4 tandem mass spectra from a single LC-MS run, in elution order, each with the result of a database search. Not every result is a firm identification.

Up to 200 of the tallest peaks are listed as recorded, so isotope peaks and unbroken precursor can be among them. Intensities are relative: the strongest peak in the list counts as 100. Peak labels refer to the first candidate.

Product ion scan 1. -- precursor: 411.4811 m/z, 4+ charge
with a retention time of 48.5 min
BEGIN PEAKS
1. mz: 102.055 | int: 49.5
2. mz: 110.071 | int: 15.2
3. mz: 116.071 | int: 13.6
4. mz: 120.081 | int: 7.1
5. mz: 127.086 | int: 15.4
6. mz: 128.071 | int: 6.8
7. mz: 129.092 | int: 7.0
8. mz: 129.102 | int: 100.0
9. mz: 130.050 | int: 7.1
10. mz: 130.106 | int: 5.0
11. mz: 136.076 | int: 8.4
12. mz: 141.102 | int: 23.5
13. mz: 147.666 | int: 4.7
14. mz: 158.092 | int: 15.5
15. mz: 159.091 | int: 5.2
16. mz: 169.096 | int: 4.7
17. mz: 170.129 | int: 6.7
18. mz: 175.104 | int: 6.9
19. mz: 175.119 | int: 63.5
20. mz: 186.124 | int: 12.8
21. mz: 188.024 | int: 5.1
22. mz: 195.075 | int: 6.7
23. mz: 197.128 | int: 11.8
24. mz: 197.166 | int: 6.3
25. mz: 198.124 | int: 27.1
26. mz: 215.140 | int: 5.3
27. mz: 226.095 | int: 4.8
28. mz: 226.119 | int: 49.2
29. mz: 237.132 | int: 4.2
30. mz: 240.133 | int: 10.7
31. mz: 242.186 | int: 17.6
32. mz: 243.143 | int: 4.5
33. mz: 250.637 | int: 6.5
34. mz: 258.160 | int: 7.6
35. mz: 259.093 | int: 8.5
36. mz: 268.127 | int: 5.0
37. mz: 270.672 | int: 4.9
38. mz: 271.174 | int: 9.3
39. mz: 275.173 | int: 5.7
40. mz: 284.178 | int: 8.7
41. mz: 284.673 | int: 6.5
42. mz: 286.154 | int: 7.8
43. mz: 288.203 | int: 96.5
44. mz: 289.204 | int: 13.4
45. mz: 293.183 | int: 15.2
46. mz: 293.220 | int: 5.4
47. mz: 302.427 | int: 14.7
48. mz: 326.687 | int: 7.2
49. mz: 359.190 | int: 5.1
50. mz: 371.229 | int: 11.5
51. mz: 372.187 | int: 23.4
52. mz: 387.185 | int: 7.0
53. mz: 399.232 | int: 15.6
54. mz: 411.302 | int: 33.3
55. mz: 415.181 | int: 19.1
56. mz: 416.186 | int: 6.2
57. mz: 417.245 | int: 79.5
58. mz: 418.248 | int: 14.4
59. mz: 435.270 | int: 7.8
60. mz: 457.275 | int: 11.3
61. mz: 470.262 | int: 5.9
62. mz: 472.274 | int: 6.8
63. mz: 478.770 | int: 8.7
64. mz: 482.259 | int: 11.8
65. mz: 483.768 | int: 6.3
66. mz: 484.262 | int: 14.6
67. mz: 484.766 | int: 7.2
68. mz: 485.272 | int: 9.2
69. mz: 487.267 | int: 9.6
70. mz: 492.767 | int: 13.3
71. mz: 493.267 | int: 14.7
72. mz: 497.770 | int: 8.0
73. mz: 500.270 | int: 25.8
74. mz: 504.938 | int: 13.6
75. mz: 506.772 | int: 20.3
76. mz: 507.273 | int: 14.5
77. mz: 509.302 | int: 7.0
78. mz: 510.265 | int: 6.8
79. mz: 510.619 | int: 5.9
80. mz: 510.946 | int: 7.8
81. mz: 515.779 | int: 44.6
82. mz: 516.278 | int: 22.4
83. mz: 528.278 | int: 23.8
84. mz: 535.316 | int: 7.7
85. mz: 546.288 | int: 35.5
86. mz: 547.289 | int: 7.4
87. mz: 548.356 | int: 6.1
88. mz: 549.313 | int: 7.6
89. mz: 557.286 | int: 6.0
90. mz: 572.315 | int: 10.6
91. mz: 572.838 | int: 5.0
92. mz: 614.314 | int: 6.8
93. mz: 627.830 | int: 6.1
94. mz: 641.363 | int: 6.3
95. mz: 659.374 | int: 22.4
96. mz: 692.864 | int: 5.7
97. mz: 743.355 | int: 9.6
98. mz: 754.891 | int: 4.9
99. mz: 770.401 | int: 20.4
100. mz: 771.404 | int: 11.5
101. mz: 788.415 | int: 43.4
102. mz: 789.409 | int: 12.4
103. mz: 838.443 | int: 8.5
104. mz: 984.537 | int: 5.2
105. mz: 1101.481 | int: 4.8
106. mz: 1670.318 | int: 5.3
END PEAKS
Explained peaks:
* 175.119 = y1 +R
* 288.203 = y2 +L
* 417.245 = y3 +E
* 546.288 = y4 +E
* 659.374 = y5 +L
* 788.415 = y6 +E
* 487.267 = y7 2+ +K(cam)
* 515.779 = y8 2+ +G
* 242.186 = b2 +LK
* 371.229 = b3 +E
* 500.270 = b4 +E
* 250.637 = b4 2+
* 984.537 = b8
* 492.767 = b8 2+
* 549.313 = b9 2+ +L
* 158.092 = y1-NH3
* 271.174 = y2-NH3
* 399.232 = y3-H2O
* 528.278 = y4-H2O
* 641.363 = y5-H2O
* 770.401 = y6-H2O
* 506.772 = y8-H2O 2+
* 482.259 = b4-H2O
* 326.687 = b6-H2O 2+
* 483.768 = b8-H2O 2+
* 484.262 = b8-NH3 2+
* 472.274 = a4
* 243.143 = GK(cam) internal
* 259.093 = EE internal
* 372.187 = GK(cam)E internal
* 387.185 = KEE internal
* 485.272 = EIGK(cam) internal
* 102.055 = imm E
* 289.204 = y2 M+1
* 418.248 = y3 M+1
* 484.766 = b8-NH3 2+ M+1
* 493.267 = b8 2+ M+1
* 507.273 = y8-H2O 2+ M+1
* 516.278 = y8 2+ M+1
* 547.289 = y4 M+1
* 771.404 = y6-H2O M+1
Plausible peptides:
- LKEEIGK(cam)ELEELR (likely)

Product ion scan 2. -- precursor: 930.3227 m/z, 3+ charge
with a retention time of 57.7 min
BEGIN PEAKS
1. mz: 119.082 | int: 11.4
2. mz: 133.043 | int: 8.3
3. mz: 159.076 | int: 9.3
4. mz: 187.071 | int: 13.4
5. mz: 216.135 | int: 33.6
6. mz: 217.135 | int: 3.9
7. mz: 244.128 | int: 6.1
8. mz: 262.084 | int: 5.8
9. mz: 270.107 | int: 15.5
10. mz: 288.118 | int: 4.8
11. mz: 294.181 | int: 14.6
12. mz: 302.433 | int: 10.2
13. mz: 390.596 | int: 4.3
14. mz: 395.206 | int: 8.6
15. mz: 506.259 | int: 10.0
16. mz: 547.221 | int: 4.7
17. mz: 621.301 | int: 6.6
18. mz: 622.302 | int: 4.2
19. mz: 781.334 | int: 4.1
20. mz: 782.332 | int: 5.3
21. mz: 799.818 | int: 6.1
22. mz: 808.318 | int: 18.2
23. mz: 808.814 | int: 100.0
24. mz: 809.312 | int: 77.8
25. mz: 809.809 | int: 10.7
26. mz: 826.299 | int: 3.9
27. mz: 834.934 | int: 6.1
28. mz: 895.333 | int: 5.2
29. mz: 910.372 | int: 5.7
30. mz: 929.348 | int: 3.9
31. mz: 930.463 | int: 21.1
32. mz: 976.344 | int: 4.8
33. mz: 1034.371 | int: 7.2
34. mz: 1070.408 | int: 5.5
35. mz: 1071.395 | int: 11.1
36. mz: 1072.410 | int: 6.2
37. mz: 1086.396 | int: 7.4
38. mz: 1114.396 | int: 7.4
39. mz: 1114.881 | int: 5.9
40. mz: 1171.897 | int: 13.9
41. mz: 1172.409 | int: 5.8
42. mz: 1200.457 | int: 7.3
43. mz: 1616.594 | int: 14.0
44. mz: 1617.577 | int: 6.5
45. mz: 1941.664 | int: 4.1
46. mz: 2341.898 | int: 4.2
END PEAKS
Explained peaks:
* 294.181 = y2 +FK
* 506.259 = y4 +PD
* 1086.396 = y8
* 895.333 = y13 2+
* 1034.371 = y15 2+ +DY
* 1114.396 = y16 2+ +C(cam)
* 187.071 = b2 +DA
* 288.118 = b3 +T
* 808.318 = y6-H2O
* 270.107 = b3-H2O
* 159.076 = a2
* 133.043 = imm C(cam)
Plausible peptides:
- DATC(cam)NC(cam)DYN(deam)C(cam)QHYMEC(cam)C(cam)PDFK (likely)
- DATC(cam)NC(cam)DYNC(cam)Q(deam)HYMEC(cam)C(cam)PDFK (long shot)
Localization is not certain.

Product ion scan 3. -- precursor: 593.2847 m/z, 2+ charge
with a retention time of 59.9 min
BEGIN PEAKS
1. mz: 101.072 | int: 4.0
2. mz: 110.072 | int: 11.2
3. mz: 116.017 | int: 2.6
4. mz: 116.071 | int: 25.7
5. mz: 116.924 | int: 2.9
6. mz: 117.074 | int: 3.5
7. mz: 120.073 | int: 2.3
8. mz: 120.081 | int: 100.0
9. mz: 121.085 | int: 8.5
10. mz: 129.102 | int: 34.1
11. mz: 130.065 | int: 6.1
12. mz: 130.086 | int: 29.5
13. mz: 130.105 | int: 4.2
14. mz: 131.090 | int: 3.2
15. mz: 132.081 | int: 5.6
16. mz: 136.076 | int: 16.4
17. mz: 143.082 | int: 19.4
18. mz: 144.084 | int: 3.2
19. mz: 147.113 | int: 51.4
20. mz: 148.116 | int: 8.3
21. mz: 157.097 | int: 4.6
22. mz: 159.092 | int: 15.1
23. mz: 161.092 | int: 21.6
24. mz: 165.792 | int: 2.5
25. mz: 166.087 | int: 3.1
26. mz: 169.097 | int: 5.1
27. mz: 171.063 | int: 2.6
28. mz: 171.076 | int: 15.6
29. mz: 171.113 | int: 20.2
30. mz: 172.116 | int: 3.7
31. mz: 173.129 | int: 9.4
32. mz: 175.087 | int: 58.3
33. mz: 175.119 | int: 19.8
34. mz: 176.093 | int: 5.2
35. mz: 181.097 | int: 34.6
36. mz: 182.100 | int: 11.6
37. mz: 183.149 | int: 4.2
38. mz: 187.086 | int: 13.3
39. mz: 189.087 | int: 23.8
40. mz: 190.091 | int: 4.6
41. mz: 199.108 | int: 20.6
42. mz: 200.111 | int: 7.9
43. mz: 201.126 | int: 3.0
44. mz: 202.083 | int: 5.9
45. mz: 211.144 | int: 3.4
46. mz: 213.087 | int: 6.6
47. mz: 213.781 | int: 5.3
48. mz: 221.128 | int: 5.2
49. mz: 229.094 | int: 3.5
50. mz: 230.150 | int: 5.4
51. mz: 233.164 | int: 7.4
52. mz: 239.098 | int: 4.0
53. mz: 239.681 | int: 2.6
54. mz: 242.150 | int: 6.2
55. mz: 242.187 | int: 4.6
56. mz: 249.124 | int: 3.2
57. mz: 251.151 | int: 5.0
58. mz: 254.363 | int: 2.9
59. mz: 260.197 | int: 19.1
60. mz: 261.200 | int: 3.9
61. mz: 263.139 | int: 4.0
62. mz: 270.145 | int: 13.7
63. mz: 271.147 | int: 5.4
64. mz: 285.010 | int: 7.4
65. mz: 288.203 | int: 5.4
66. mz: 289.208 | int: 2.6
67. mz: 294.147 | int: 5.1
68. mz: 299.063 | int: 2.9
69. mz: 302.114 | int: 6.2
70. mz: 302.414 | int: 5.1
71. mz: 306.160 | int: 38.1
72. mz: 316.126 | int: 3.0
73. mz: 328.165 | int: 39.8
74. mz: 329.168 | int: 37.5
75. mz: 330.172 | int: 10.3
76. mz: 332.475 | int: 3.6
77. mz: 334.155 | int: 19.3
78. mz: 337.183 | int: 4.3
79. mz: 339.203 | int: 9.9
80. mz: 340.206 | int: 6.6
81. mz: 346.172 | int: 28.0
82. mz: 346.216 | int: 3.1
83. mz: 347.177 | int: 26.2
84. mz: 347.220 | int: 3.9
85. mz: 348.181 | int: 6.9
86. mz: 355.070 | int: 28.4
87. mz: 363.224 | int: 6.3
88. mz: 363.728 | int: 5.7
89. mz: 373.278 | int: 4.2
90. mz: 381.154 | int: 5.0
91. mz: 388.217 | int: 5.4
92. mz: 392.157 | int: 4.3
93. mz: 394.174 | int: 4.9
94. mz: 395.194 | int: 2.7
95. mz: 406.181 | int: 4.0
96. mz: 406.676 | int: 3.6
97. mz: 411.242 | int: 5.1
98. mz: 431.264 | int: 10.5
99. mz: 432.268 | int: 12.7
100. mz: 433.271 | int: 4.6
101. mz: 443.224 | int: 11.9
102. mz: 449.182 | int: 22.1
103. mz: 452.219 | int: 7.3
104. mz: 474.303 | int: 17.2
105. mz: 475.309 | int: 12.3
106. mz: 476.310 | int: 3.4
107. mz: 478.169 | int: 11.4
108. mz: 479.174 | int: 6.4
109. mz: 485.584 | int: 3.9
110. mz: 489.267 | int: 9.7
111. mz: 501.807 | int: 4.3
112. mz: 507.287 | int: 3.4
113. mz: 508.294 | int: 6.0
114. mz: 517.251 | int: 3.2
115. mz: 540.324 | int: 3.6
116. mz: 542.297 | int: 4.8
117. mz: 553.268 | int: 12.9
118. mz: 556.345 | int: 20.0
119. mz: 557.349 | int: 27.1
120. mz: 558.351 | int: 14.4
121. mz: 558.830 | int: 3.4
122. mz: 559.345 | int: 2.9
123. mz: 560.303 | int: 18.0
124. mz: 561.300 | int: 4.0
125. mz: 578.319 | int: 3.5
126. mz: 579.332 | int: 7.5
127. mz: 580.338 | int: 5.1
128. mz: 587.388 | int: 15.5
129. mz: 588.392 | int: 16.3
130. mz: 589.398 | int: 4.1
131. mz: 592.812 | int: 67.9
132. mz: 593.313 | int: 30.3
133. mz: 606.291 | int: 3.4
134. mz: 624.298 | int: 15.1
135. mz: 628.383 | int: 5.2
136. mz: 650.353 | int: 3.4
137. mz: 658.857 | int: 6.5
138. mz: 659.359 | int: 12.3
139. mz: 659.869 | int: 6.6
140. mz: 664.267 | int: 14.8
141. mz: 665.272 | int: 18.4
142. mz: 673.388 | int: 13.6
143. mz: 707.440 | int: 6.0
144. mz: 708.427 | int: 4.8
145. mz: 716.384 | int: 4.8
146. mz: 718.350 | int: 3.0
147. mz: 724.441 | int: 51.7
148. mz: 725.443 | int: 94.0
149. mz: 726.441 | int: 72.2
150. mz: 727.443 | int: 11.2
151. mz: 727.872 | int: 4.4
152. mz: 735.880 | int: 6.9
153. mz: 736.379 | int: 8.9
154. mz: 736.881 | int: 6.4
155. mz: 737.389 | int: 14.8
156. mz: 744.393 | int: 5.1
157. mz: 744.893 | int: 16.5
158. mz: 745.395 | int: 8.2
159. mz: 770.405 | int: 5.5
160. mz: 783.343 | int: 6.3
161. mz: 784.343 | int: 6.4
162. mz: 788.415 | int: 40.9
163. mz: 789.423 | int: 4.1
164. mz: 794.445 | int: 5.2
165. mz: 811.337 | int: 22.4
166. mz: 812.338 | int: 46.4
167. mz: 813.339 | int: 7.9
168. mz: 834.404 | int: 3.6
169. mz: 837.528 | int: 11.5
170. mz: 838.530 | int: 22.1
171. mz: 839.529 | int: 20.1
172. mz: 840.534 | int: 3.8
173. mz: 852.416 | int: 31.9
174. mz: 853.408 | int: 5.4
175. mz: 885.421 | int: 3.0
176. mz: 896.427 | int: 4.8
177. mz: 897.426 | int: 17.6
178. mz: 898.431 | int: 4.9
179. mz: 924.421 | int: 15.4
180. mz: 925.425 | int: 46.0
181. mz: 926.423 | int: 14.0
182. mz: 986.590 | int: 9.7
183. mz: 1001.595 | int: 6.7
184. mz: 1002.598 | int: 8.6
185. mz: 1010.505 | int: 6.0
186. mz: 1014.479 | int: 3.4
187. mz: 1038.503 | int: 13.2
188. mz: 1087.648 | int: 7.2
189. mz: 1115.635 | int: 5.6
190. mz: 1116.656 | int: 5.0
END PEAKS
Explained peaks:
* 147.113 = y1 +K
* 294.147 = y2 +M(ox)
* 395.194 = y3 +T
* 452.219 = y4 +G
* 553.268 = y5 +T
* 624.298 = y6 +A
* 737.389 = y7 +L
* 852.416 = y8 +D
* 1038.503 = y9 +W
* 334.155 = b2 +FW
* 449.182 = b3 +D
* 129.102 = y1-H2O
* 130.086 = y1-NH3
* 230.150 = y2-CH4SO
* 388.217 = y4-CH4SO
* 489.267 = y5-CH4SO
* 560.303 = y6-CH4SO
* 606.291 = y6-H2O
* 673.388 = y7-CH4SO
* 788.415 = y8-CH4SO
* 834.404 = y8-H2O
* 306.160 = a2
* 120.081 = imm F
* 159.092 = imm W
* 121.085 = imm F M+1
* 130.105 = y1-H2O M+1
* 131.090 = y1-NH3 M+1
* 148.116 = y1 M+1
* 789.423 = y8-CH4SO M+1
Plausible peptides:
- FWDLATGTM(ox)K (near certain)

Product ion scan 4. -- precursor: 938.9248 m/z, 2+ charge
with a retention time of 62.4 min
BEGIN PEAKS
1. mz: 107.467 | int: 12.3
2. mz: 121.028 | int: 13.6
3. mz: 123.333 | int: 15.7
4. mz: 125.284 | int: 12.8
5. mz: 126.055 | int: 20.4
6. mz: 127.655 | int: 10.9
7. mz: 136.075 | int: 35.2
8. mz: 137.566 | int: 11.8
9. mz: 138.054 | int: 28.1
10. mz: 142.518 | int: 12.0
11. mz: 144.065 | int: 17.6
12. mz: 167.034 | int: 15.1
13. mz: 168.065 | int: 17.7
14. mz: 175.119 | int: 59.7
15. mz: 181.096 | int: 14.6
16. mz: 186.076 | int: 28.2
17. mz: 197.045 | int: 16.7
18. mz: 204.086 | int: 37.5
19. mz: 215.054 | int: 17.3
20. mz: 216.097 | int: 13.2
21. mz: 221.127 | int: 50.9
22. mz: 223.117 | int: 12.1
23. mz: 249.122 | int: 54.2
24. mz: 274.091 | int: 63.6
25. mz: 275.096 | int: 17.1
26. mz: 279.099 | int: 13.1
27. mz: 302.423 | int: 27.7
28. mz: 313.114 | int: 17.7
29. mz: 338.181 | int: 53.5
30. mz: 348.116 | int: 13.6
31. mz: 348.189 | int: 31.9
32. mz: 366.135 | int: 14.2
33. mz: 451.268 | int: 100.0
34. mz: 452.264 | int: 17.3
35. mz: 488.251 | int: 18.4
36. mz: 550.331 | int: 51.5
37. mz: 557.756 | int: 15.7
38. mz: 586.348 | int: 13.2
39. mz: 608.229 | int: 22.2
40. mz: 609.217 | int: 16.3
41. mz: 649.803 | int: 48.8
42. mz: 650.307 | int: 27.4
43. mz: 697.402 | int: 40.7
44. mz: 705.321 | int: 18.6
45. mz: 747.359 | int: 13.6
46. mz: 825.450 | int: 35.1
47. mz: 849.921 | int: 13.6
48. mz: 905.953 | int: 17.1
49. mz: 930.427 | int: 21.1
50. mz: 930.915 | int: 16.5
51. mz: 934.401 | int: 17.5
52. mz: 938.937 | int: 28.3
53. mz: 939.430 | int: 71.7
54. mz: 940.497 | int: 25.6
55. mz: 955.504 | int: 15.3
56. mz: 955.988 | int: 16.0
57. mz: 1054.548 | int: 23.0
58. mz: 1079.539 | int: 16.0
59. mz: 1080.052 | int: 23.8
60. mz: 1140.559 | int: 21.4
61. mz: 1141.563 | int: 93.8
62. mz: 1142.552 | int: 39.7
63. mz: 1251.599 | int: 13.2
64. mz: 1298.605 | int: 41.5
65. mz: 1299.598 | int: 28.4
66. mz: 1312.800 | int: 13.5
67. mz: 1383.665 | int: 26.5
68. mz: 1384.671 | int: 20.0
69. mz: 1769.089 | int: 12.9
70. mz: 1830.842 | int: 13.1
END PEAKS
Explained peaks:
* 175.119 = y1 +R
* 338.181 = y2 +Y
* 451.268 = y3 +L
* 550.331 = y4 +V
* 697.402 = y5 +F
* 825.450 = y6 +Q
* 1054.548 = y8 +NN(deam)
* 1141.563 = y9 +S
* 1383.665 = y11 +NQ
* 279.099 = b2 +YN(deam)
* 366.135 = b3 +S
* 608.229 = b5 +QN
* 1251.599 = y10-H2O
* 747.359 = y12-H2O 2+
* 348.116 = b3-H2O
* 930.427 = prec-NH3 2+
* 136.075 = imm Y
* 1384.671 = y11 M+1
Plausible peptides:
- YN(deam)SQNQSNN(deam)QFVLYR (very likely)
- YN(deam)SQNQSN(deam)NQFVLYR (long shot)
Localization is not certain.

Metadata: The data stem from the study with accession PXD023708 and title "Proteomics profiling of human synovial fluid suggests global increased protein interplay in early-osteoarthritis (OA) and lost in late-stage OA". Species: Homo sapiens. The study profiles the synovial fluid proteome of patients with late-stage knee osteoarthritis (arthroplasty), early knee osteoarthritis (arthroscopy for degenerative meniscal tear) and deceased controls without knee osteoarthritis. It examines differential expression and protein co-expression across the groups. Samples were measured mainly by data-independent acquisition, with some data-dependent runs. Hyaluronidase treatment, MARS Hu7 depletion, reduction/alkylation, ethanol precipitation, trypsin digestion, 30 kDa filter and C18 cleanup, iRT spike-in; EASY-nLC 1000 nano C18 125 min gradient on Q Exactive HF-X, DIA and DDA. The sample: material: synovial fluid; clinical group: knee osteoarthritis. Cleaved with trypsin. For these measurements the instrument was Q Exactive HF-X and fragmentation was done by HCD.